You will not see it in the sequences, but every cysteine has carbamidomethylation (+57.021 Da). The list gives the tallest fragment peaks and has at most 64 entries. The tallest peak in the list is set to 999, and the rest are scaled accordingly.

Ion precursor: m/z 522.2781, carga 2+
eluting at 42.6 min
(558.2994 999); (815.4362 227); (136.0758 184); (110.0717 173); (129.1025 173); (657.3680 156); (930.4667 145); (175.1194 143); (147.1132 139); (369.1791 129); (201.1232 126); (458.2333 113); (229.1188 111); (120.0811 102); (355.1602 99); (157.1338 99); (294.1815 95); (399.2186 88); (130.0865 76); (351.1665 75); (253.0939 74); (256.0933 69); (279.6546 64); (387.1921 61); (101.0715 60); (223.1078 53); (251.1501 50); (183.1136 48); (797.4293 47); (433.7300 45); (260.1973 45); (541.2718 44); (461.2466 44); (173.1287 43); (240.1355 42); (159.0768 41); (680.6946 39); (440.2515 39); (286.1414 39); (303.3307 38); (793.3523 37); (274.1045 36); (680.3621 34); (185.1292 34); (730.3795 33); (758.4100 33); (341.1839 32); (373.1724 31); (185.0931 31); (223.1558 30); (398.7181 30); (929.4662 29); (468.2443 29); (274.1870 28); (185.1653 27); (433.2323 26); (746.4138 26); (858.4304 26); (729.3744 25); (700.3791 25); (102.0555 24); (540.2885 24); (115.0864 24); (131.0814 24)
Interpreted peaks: 101.0715 = imm(Q) | 131.0814 = GT-CO internal | 159.0768 = GT internal | 175.1194 = y1 | 185.0931 = PS internal | 201.1232 = a2 | 229.1188 = b2 | 256.0933 = DGT-H2O internal | 274.1045 = DGT internal | 279.6546 = y5^2 | 286.1414 = b3 | 369.1791 = b4-H2O | 373.1724 = DGTV internal | 387.1921 = b4 | 399.2186 = y8-H2O^2 | 461.2466 = y4 | 468.2443 = b5-H2O | 540.2885 = y5-H2O | 541.2718 = y5-NH3 | 558.2994 = y5 | 657.3680 = y6 | 758.4100 = y7 | 797.4293 = y8-H2O | 815.4362 = y8 | 930.4667 = y9
Interpretation: LDGTVPSAQR
Est. probability: 0.99
Mods: none | Elemental formula: C43H74N14O16 | Error: +0.9 ppm | Cleavages seen: 7 of 9 | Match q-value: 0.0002 | Precursor neutral mass: 1042.542 Da

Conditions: The protease used was trypsin. Fragmentation = HCD.